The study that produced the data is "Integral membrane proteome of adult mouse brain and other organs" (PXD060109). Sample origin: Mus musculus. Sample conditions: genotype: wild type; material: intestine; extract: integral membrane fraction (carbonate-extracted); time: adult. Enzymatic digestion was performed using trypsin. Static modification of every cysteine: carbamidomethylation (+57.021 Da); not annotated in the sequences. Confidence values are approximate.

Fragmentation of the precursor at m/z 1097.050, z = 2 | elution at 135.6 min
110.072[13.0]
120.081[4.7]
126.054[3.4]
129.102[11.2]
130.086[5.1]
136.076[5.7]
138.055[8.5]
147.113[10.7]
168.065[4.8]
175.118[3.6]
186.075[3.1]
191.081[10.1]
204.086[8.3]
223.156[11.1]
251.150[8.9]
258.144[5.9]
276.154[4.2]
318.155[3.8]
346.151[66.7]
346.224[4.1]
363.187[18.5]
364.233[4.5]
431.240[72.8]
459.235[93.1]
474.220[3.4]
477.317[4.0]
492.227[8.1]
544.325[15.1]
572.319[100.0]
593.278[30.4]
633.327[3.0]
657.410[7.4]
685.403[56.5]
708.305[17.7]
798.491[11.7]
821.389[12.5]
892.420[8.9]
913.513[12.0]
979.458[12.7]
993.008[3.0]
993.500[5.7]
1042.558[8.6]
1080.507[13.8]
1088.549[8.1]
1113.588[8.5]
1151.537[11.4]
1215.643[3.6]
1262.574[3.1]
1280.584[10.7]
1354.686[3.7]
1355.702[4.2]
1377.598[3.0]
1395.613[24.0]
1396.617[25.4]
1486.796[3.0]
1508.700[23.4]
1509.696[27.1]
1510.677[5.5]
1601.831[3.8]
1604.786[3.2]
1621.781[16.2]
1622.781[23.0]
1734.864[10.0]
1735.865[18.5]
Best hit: (pyro)-QPHILLLDEATSALDTESEK
Posterior probability: 0.99
Intensity explained: 91% | Bond coverage: 18 of 19 | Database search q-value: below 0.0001 | Observed mass: 2192.085 Da | Order taken from the database: Q1-P2
Fragment ions:
ion	m/z
y1	147.113
y2	276.154
y3	363.187
y4	492.227
y5	593.278
y6	708.305
y7	821.389
y8	892.420
y9	979.458
y10	1080.507
y11	1151.537
y12	1280.584
y13	1395.613
y14	1508.700
y15	1621.781
y16	1734.864
y18^2	993.008
b3	346.151
b4	459.235
b5	572.319
b6	685.403
b7	798.491
b8	913.513
b9	1042.558
b10	1113.588
y1-H2O	129.102
y1-NH3	130.086
y2-H2O	258.144
y4-H2O	474.220
y12-H2O	1262.574
y13-H2O	1377.598
b2-H2O	191.081
a3	318.155
a4	431.240
a5	544.325
a6	657.410
int. HI-CO	223.156
int. HI	251.150
int. HIL	364.233
int. HILL	477.317
immonium H	110.072
y13 isotope	1396.617
y14 isotope	1509.696
y15 isotope	1622.781
y16 isotope	1735.865